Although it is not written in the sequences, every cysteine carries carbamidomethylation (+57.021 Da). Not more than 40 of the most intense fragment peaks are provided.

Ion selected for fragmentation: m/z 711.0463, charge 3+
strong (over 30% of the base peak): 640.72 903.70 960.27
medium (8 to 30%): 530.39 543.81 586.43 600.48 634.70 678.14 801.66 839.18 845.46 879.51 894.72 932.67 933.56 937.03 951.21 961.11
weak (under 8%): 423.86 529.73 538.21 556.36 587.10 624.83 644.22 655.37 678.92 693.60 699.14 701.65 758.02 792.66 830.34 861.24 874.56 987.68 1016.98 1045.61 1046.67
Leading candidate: VLIENEK[Label:13C(6)15N(2)]DHLSAEDVYLK[Label:13C(6)15N(2)]
P(correct): 0.99
PTMs: a heavy SILAC label on K7 and a heavy SILAC label on K18
Monoisotopic mass: 2130.1179 Da
Bonds covered: 8 of 17
Protein match: Iron uptake regulatory protein (NWMN_1406, A0A0H3KGM3)
Location: 29-46
Measured neutral mass: 2130.117 Da
Stretches of unproven order: N5-H9, A12-D14, V15-K18
Assignments: 530.39: y4, 845.46: y7, 1045.61: y9, 839.18: y14(2+), 903.70: y15(2+), 960.27: y16(2+), 640.72: y16(3+), 678.14: y17(3+), 543.81: b9(2+), 600.48: b10(2+), 801.66: b14(2+), 894.72: y15-18(2+), 951.21: y16-18(2+), 932.67: b16(2+) or y8, 1046.67: y9 13C

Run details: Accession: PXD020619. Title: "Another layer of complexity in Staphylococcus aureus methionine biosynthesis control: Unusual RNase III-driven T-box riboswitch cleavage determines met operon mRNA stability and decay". Biological source: Staphylococcus aureus subsp. aureus str. Newman. The sample: strain: Newman; material: cells; medium: chemically defined medium without methionine; treatment: methionine addition after methionine deprivation; dose: 10 mM methionine. Digestion enzyme: trypsin. Fragment masses are of low resolution, good to about 0.5 m/z.